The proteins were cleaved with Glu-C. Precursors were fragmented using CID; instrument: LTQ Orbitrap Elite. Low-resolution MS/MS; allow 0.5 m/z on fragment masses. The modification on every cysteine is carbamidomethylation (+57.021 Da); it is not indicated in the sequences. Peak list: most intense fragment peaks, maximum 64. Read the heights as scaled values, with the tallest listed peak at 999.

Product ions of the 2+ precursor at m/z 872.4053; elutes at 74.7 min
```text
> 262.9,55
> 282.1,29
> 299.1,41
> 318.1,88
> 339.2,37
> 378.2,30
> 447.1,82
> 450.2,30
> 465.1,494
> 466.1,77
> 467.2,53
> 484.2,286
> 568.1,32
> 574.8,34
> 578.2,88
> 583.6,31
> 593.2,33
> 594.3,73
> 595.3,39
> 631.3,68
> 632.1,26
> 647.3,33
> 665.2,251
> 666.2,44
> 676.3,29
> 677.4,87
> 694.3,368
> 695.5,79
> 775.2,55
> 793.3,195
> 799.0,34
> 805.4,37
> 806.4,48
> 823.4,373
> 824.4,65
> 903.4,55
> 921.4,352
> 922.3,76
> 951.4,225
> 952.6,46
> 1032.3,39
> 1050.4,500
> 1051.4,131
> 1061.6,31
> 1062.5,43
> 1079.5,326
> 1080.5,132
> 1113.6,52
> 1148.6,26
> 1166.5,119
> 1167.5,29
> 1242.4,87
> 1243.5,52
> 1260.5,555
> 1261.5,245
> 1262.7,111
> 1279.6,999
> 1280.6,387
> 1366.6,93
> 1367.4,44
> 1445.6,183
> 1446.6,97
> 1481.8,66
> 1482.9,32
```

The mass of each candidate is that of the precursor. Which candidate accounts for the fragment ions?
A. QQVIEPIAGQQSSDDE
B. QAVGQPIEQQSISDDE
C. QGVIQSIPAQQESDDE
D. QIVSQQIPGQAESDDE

Choice B (QAVGQPIEQQSISDDE). The counts of b and y ions that match are 7 for A, 20 for B, 9 for C and 11 for D.

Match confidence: secure, 99%
Assignments:
262.9: y2
282.1: b3-NH3
299.1: b3
339.2: b4-NH3
378.2: y3
447.1: y4-H2O
465.1: y4
484.2: b5
578.2: y5
665.2: y6
676.3: b7-H2O
677.4: b7-NH3
694.3: b7
695.5: b7 isotope
775.2: y7-H2O
793.3: y7
805.4: b8-H2O
806.4: b8-NH3
823.4: b8
824.4: b8 isotope
903.4: y8-H2O
921.4: y8
922.3: y8 isotope
951.4: b9
952.6: b9 isotope
1050.4: y9
1051.4: y9 isotope
1061.6: b10-H2O
1062.5: b10-NH3
1079.5: b10
1080.5: b10 isotope
1148.6: b11-H2O
1166.5: b11
1167.5: b11 isotope
1260.5: y11
1261.5: y11 isotope
1279.6: b12
1280.6: b12 isotope
1366.6: b13
1367.4: b13 isotope
1445.6: y13
1446.6: y13 isotope
1481.8: b14
1482.9: b14 isotope